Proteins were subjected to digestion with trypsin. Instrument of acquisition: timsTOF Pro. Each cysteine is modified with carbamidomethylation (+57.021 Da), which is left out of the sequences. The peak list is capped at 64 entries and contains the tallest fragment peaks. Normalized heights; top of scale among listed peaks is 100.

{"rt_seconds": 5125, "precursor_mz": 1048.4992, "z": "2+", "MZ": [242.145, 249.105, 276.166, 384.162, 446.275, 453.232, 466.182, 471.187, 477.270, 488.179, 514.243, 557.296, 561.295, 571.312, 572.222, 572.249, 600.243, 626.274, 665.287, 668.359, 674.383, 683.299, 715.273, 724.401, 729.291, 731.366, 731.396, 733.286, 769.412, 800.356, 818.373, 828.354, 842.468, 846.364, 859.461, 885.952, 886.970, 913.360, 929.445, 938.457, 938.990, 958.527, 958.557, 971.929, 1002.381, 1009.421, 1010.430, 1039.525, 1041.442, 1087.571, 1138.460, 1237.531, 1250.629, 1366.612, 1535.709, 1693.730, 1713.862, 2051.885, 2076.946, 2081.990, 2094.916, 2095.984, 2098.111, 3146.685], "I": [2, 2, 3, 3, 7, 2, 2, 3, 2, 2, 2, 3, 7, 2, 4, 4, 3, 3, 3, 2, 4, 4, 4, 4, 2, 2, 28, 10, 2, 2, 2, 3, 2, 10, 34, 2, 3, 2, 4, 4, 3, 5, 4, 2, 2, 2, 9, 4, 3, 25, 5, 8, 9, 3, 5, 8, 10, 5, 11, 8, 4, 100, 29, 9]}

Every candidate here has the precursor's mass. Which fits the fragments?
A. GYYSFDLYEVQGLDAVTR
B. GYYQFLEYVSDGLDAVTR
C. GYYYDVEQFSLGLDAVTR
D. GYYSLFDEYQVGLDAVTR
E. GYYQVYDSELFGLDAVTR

Candidate A: GYYSFDLYEVQGLDAVTR. Compare the matched b and y ions: 18 for A, 8 for B, 9 for C, 13 for D and 8 for E.

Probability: 0.99
Assigned peaks:
m/z 276.166: y2
m/z 384.162: b3
m/z 446.275: y4
m/z 471.187: b4
m/z 561.295: y5
m/z 600.243: b5-H2O
m/z 674.383: y6
m/z 715.273: b6-H2O
m/z 731.366: y13-NH3++
m/z 731.396: y7
m/z 733.286: b6
m/z 818.373: a7
m/z 828.354: b7-H2O
m/z 846.364: b7
m/z 859.461: y8
m/z 929.445: y16-H2O++
m/z 938.457: y16++
m/z 958.527: y9
m/z 1009.421: b8
m/z 1087.571: y10
m/z 1138.460: b9
m/z 1237.531: b10
m/z 1250.629: y11
m/z 1535.709: b13
m/z 2095.984: parent